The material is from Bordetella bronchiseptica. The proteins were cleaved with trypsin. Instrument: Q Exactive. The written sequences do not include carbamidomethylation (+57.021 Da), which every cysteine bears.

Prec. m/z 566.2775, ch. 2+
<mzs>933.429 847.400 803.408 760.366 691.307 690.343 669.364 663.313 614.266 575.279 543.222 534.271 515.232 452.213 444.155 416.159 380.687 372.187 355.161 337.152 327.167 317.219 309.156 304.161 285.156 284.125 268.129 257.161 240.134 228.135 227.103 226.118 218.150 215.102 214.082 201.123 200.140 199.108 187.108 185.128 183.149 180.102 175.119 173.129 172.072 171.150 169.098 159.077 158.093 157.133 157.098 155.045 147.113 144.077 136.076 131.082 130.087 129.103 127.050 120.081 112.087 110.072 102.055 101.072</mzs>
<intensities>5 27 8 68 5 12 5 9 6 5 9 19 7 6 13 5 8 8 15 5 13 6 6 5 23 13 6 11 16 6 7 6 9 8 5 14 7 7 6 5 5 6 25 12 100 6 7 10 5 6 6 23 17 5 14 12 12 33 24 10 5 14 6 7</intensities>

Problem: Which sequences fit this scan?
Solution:
1. GNLSPEGCVAK 0.99

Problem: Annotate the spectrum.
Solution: 102.055: E immonium, 129.103: y1-H2O, 130.087: y1-NH3, 144.077: a2, 147.113: y1, 155.045: b2-NH3, 172.072: b2, 199.108: int. PE-CO, 200.140: y2-H2O, 201.123: y2-NH3, 218.150: y2, 227.103: int. PE, 228.135: int. NL, 257.161: a3, 268.129: b3-NH3, 284.125: int. PEG, 285.156: b3, 317.219: y3, 355.161: b4-NH3, 372.187: b4, 380.687: y7 2+, 444.155: int. PEGC, 452.213: b5-NH3, 534.271: y5, 543.222: int. PEGCV, 614.266: int. PEGCVA, 663.313: y6, 760.366: y7, 847.400: y8

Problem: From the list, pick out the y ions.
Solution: y1, y2, y3, y5, y6, y7 and y8.

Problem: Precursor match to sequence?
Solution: From the calculated m/z, 566.2768, an error of +1.3 ppm follows.